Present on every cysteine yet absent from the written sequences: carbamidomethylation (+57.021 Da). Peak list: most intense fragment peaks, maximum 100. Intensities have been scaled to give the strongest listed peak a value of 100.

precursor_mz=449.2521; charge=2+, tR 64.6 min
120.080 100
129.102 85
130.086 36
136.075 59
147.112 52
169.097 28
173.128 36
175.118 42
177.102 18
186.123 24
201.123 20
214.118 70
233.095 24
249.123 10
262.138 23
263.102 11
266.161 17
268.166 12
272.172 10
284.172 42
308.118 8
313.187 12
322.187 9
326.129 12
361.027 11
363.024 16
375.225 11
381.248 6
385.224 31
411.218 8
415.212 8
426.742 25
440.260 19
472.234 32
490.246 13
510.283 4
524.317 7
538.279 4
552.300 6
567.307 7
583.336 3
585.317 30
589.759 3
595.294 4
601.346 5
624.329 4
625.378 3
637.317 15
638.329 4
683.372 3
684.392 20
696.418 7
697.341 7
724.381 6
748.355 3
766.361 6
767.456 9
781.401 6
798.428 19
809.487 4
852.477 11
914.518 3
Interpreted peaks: y1+ +K 147.11 | y2+ +H 284.17 | y3+ +M 415.21 | y4+ +G 472.23 | y5+ +I 585.32 | y6+ +V 684.39 | y7+ +N 798.43 | b2+ +VN 214.12 | b3+ +V 313.19 | y1-H2O+ 129.10 | y1-NH3+ 130.09 | y2-H2O+ 266.16 | y7-NH3+ 781.40 | a2+ 186.12 | int GMH 326.13
Top candidate: VNVIGMHK
Chance of being right: 0.99
PTMs: none; Elemental formula: C39H68N12O10S; Calculated mass: 896.4902 Da; Precursor error: -0.6 ppm; Matched intensity: 41%; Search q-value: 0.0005; Precursor neutral mass: 896.490 Da; Termini: one end was not made by the enzyme

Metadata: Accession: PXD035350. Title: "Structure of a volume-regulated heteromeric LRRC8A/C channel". The study's record names Homo sapiens and Mus musculus. The digest was prepared with trypsin. MS used: Orbitrap Exploris 480.